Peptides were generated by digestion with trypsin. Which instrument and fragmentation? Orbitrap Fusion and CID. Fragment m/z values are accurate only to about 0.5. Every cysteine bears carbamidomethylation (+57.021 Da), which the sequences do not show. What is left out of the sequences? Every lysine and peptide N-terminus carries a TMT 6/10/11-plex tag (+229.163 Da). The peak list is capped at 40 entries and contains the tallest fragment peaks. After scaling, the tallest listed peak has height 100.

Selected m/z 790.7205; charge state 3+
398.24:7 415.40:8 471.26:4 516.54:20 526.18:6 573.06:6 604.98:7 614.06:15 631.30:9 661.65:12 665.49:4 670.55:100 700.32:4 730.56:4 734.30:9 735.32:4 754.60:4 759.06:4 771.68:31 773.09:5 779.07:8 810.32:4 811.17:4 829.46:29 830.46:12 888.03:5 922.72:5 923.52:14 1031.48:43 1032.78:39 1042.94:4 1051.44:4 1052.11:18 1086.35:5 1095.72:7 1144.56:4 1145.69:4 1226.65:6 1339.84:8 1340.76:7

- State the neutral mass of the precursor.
  It comes to 2369.140 Da, via (m/z − 1.00728) × 3.

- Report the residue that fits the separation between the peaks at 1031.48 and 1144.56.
  The step is 113.08; leucine or isoleucine (L/I) has residue mass 113.08 and matches it.

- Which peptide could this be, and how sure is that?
  LQCPTPDGQLPTVHAPCSY
P(correct): 0.99

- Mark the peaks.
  {"b2": 471.26, "y9++": 516.54, "y4": 526.18, "y10++": 573.06, "b9-H2O++": 604.98, "b9++": 614.06, "b3": 631.30, "b10-H2O++": 661.65, "y12++": 665.49, "b10++": 670.55, "y6": 734.30, "y6 13C": 735.32, "y14++": 771.68, "b5": 829.46, "b5 13C": 830.46, "y9": 1031.48, "y10": 1144.56, "y10 13C": 1145.69, "b9": 1226.65, "b10": 1339.84, "b10 13C": 1340.76}